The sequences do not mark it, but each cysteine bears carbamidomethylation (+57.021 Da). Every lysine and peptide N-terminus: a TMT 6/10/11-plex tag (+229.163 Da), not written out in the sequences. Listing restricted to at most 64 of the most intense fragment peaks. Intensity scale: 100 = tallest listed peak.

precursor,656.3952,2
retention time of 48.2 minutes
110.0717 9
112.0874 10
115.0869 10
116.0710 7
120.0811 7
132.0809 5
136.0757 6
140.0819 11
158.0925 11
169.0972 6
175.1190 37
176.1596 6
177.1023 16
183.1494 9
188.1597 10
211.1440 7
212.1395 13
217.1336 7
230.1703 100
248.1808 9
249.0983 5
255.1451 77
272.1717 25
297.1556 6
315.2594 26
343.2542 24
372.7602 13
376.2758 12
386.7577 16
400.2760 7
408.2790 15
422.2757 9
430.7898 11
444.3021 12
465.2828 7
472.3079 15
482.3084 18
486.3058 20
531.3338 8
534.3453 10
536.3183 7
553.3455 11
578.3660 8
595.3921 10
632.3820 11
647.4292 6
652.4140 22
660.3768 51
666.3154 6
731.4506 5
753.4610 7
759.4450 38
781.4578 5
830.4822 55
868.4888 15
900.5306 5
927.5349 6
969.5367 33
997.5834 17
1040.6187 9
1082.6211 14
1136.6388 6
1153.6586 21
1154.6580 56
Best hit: LTSEVAPLPR - near certain, 99%
Modifications: only the fixed ones; Chemical formula: C56[13C]4H103N14[15N]O17; Theoretical neutral mass: 1310.7761 Da; Intensity explained: 61%; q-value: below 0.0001; Neutral mass: 1310.776 Da; Order not shown by the fragments: none
Fragment ions: 112.0874 is R-NH3 immonium, 158.0925 is y1-NH3, 169.0972 is int AP, 175.1190 is y1, 183.1494 is int PL-CO, 211.1440 is int PL, 230.1703 is cleaved tag, 255.1451 is y2-NH3, 272.1717 is y2, 315.2594 is a1, 343.2542 is b1, 444.3021 is b2, 465.2828 is y4-NH3, 482.3084 is y4, 531.3338 is b3, 536.3183 is y5-NH3, 553.3455 is y5, 632.3820 is a4, 652.4140 is y6, 660.3768 is b4, 731.4506 is a5, 759.4450 is b5, 781.4578 is y7, 830.4822 is b6, 868.4888 is y8, 927.5349 is b7, 969.5367 is y9, 1040.6187 is b8
Likely co-fragmented peptide: KGQAQPFGTPPLLR, 3+, precursor 656.73. Ions: 595.3921 is y5, 753.4610 is y7, 900.5306 is y8, 997.5834 is y9

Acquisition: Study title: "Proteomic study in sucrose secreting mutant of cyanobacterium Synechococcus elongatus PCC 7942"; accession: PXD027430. Species: Synechococcus elongatus PCC 7942 = FACHB-805. Sample details: strain: PCC 7942. Cleaved with trypsin. Instrument used: Q Exactive HF.